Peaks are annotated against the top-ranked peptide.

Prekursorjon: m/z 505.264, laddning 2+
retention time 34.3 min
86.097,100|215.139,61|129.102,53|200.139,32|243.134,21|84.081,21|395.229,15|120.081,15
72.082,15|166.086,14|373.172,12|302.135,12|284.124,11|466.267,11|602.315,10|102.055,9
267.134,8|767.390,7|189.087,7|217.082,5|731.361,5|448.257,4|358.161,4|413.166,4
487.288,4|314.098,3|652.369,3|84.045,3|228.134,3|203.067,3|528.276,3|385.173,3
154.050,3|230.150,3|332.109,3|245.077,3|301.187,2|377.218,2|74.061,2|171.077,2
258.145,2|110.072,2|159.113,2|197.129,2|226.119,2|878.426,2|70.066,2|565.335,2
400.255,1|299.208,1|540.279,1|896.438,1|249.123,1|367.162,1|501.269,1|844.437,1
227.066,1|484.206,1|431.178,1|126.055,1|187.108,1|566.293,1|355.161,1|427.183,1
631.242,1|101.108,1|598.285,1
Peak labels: 166.086 y1+ | 267.134 y2+ | 395.229 y3+ | 466.267 y4+ | 565.335 y5+ | 652.369 y6+ | 767.390 y7+ | 896.438 y8+ | 243.134 b2+ | 358.161 b3+ | 844.437 b8+ | 249.123 y2-H2O+ | 377.218 y3-H2O+ | 448.257 y4-H2O+ | 878.426 y8-H2O+ | 427.183 b4-H2O+ | 215.139 a2+ | 159.113 internal SV-CO | 187.108 internal SV | 200.139 internal AK | 203.067 internal DS | 217.082 internal ED-CO | 227.066 internal ED-H2O | 230.150 internal KT | 245.077 internal ED | 258.145 internal SVA | 284.124 internal DSV-H2O | 299.208 internal VAK | 301.187 internal AKT | 302.135 internal DSV | 314.098 internal EDS-H2O | 332.109 internal EDS | 373.172 internal DSVA | 400.255 internal VAKT | 431.178 internal EDSV | 72.082 imm V | 74.061 imm T | 84.045 imm E-H2O | 84.081 imm K-NH3 | 86.097 imm L/I | 101.108 imm K | 102.055 imm E | 120.081 imm F
Suggested sequence: LEDSVAKTF
Match probability: 0.99
Modifications: none; Backbone bonds with an ion: 8 of 8; Observed mass: 1008.513 Da

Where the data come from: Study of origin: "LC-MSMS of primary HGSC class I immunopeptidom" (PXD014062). The sample analysed here came from Homo sapiens. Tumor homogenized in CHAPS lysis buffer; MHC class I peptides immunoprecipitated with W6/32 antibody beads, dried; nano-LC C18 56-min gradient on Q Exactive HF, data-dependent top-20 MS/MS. Sample details: material: ovarian tumor tissue; clinical group: high-grade serous ovarian carcinoma; extract: MHC class I immunoprecipitated peptides (W6/32). Digestion enzyme: none used. Acquisition instrument: Q Exactive HF.